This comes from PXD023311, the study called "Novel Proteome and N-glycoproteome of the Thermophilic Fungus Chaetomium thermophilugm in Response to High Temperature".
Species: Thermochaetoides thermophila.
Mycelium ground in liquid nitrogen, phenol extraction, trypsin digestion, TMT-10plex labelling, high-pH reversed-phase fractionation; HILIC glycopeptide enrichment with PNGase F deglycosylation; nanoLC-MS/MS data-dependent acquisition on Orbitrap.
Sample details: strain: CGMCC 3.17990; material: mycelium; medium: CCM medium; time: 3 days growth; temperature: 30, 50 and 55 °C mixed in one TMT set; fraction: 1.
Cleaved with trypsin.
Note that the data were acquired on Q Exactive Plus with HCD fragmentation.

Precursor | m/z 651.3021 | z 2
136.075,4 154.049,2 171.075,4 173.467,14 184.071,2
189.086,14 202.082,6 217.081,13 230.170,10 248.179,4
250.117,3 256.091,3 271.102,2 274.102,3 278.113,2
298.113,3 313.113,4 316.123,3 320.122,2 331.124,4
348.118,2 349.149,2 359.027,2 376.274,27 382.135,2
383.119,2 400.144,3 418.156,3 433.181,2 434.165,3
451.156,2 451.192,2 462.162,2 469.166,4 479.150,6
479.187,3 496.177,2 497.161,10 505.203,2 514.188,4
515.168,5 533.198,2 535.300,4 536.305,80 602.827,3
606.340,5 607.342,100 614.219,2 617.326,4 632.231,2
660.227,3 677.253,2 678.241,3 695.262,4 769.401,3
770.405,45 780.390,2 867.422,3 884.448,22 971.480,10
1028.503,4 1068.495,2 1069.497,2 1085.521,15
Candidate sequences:
1) SEGGSNYAC[Carbamidomethyl]K[TMT6plex], probability 99%
Modified residues: carbamidomethylation on C9 and a TMT 6/10/11-plex tag on K10 | Monoisotopic mass: 1300.5921 Da | Explained intensity: 79% | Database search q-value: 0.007 | From protein: FAD-binding PCMH-type domain-containing protein (CTHT_0069200, G0SH96) | Organism: Chaetomium thermophilum | Neutral mass: 1300.590 Da | Residues the ladder does not order: S1-E2
Annotation: [(136.075, "Imm-Y"), (184.071, "int(SN-H2O)"), (189.086, "a2"), (202.082, "int(SN)"), (217.081, "b2"), (230.170, "intact tag"), (250.117, "int(NY-CO)"), (256.091, "b3-H2O"), (274.102, "b3"), (278.113, "int(NY)"), (313.113, "b4-H2O"), (316.123, "int(GGSN)"), (331.124, "b4"), (349.149, "int(NYA)"), (376.274, "y1"), (400.144, "b5-H2O"), (418.156, "b5"), (514.188, "b6-H2O"), (515.168, "b6-NH3"), (536.305, "y2"), (607.342, "y3"), (677.253, "b7-H2O"), (678.241, "b7-NH3"), (695.262, "b7"), (770.405, "y4"), (867.422, "y5-NH3"), (884.448, "y5"), (971.480, "y6"), (1028.503, "y7"), (1068.495, "y8-NH3"), (1069.497, "y8-NH3 iso1"), (1085.521, "y8")]